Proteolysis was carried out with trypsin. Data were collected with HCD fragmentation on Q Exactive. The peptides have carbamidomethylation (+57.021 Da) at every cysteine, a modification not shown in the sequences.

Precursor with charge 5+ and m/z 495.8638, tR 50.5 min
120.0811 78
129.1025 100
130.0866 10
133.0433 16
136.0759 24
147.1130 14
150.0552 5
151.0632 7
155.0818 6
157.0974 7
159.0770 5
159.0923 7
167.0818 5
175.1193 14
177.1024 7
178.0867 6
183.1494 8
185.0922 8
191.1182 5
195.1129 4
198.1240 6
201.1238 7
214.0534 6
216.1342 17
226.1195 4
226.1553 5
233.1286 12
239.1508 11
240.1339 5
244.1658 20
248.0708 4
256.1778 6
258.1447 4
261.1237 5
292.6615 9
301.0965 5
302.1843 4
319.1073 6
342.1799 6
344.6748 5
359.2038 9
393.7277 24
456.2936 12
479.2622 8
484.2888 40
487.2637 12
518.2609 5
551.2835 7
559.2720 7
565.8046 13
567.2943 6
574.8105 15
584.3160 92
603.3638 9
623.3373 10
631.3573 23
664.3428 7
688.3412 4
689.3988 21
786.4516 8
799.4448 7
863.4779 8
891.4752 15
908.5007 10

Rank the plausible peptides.
VRVEFPYKEPLCSASKPGAPSR (confident)

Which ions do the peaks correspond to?
120.0811 → b2-NH3(2+)
133.0433 → Imm-C(cam)
136.0759 → Imm-Y
155.0818 → int(PG)
157.0974 → int(PS-CO)
159.0770 → int(SA)
167.0818 → int(PS-H2O)
175.1193 → y1
185.0922 → int(PS)
198.1240 → int(SK-H2O)
216.1342 → int(SK)
226.1195 → int(PGA)
226.1553 → int(KP)
233.1286 → int(PY-CO)
239.1508 → b2-NH3
240.1339 → int(KE-H2O)
248.0708 → int(CS)
256.1778 → b2
258.1447 → int(KE)
261.1237 → int(PY)
292.6615 → y6(2+)
301.0965 → int(CSA-H2O)
319.1073 → int(CSA)
342.1799 → y3-NH3
359.2038 → y3
456.2936 → a4
479.2622 → y10(2+)
484.2888 → b4
487.2637 → y5
518.2609 → int(PYKE)
559.2720 → y11(2+)
565.8046 → b9-H2O(2+)
567.2943 → y6-NH3
574.8105 → b9(2+)
584.3160 → y6
603.3638 → a5
623.3373 → b10(2+)
631.3573 → b5
664.3428 → y13(2+)
799.4448 → y8
863.4779 → a7
891.4752 → b7

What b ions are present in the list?
b2, b4, b5, b7, b9 and b10.